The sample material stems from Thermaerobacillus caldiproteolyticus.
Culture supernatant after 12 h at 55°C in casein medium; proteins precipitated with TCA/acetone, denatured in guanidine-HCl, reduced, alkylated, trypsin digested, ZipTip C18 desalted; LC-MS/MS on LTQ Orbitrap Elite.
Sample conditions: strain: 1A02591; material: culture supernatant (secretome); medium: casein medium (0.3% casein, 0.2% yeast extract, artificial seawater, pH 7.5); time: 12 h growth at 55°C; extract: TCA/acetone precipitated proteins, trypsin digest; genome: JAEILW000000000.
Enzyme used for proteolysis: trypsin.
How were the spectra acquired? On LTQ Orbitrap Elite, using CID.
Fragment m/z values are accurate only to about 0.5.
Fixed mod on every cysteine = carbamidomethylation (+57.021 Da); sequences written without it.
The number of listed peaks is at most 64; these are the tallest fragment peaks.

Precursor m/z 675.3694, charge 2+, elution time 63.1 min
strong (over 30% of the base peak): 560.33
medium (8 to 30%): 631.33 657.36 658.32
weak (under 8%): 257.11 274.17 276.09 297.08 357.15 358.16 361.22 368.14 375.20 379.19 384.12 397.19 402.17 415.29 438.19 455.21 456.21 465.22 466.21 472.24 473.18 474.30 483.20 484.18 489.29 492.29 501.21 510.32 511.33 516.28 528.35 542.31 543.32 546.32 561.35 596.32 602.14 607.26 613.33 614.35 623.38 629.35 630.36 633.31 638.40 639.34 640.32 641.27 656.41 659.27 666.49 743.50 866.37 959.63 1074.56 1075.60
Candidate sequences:
  FKDTDIQLIEK - probable
Modifications: none | Molecular formula: C61H100N14O20 | Theoretical neutral mass: 1348.7238 Da | Precursor error: +0.3 ppm | Cleavages seen: 0 of 10 | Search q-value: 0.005 | Observed mass: 1348.724 Da | Termini: one end was not made by the enzyme | Residues the ladder does not order: F1-K11
Ions assigned: parent-H2O++ = 666.49